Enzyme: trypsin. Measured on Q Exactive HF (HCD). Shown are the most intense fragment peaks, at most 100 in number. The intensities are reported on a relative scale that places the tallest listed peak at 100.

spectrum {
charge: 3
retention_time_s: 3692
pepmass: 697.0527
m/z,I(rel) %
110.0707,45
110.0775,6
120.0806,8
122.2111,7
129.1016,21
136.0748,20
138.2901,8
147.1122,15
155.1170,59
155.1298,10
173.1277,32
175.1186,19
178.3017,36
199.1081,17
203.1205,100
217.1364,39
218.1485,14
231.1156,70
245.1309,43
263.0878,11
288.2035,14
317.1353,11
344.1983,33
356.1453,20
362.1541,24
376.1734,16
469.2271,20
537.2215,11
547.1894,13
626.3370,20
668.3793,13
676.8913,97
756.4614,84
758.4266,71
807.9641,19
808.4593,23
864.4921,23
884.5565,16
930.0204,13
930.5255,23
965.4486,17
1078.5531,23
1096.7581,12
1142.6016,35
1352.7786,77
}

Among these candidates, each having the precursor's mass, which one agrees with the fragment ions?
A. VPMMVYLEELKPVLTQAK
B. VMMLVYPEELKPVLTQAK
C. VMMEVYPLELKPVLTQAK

B
For the b and y ions, the match counts are 4 for A, 12 for B and 8 for C.

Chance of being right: 99%
What each peak is: y1-H2O at 129.1016, immonium Y at 136.0748, y1 at 147.1122, a2 at 203.1205, ML-CO internal at 217.1364, y2 at 218.1485, b2 at 231.1156, ML internal at 245.1309, MM internal at 263.0878, MLV internal at 344.1983, PEE internal at 356.1453, b3 at 362.1541, MML internal at 376.1734, PEEL internal at 469.2271, y12-NH3++ at 668.3793, y12++ at 676.8913, y7 at 756.4614, y13++ at 758.4266, y14++ at 807.9641, y14++ isotope at 808.4593, y15++ at 864.4921, y8 at 884.5565, y16++ at 930.0204, y16++ isotope at 930.5255, y12 at 1352.7786